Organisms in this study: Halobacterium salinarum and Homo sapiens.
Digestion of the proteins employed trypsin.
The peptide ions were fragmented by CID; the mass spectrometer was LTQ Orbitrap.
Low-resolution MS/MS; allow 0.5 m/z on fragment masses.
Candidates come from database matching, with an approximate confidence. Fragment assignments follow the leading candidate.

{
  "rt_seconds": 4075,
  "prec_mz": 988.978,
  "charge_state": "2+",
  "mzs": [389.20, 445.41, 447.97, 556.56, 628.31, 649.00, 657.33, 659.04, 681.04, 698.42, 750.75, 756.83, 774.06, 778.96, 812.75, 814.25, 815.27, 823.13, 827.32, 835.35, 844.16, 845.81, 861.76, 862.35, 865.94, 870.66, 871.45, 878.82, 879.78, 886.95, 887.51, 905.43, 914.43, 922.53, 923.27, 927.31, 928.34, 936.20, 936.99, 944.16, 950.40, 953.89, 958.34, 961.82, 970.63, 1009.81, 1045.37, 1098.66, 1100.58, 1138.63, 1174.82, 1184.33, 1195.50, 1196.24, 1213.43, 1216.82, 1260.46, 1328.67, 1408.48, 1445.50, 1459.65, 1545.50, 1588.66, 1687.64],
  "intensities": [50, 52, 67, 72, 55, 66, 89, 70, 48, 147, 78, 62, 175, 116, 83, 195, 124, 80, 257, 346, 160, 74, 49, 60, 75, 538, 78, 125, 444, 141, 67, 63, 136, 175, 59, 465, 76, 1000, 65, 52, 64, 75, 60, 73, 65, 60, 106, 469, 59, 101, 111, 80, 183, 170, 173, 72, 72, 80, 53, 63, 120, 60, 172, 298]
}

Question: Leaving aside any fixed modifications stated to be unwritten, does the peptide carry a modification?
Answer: No.

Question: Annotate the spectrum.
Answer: 389.20 [y4]; 698.42 [b6]; 827.32 [b7]; 835.35 [b15-H2O²⁺]; 862.35 [y8-NH3]; 879.78 [b16²⁺ or y8]; 914.43 [b8]; 936.20 [b17²⁺]; 1045.37 [y10-H2O]; 1098.66 [b10]; 1195.50 [b11-H2O]; 1213.43 [b11]; 1328.67 [b12]; 1459.65 [b13]; 1588.66 [b14]; 1687.64 [b15]

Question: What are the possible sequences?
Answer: GLREEIESAIDDMEVALS
Certainty: 0.99
Alternative assignments: none in contention

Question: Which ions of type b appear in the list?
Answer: b6, b7, b8, b10, b11, b12, b13, b14, b15 and b17.